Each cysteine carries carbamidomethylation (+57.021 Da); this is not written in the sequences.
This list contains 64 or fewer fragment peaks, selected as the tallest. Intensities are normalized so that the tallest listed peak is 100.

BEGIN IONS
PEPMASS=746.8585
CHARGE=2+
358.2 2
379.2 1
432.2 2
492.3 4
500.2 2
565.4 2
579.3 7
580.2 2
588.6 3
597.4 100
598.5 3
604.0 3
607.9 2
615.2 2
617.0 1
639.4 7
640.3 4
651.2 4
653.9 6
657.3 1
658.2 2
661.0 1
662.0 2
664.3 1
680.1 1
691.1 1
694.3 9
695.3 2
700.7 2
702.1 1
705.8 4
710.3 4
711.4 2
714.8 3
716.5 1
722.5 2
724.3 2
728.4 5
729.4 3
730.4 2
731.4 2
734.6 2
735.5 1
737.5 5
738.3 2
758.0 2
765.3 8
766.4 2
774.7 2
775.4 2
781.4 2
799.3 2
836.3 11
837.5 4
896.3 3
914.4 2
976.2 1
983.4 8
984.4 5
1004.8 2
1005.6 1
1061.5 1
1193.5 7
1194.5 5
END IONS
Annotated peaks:
| m/z | ion |
|---|---|
| 432.2 | y3 |
| 579.3 | y4 |
| 694.3 | y5 |
| 765.3 | y6 |
| 836.3 | y7 |
| 983.4 | y8 |
| 1193.5 | y10 |
| 597.4 | y10^2 |
| 653.9 | y11^2 |
| 728.4 | b7 |
| 492.3 | b5-H2O |
| 639.4 | b6-H2O |
| 710.3 | b7-H2O |
| 580.2 | y4 isotope |
| 695.3 | y5 isotope |
| 711.4 | b7-H2O isotope |
| 766.4 | y6 isotope |
| 837.5 | y7 isotope |
| 984.4 | y8 isotope |
| 1194.5 | y10 isotope |
Proposed peptides:
* EGLPLM[Oxidation]AADFQER (confident, 99%)
Chemical formula: C64H101N17O22S; Matched intensity: 69%; Bonds covered: 8 of 12; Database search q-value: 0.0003; From protein: UDP-glucuronate decarboxylase (KP509_16G012500, A0A8T2T2D1); Residues: 323-335; Measured neutral mass: 1491.702 Da

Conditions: Sampled organism(s): Ceratopteris richardii. Experimental condition: run type: fraction series; material: frond extract; extract: native extract, size exclusion chromatography. Peptides were produced with trypsin as the protease. Instrument for these spectra: Orbitrap Fusion. Expect fragment mass errors of up to 0.5 m/z.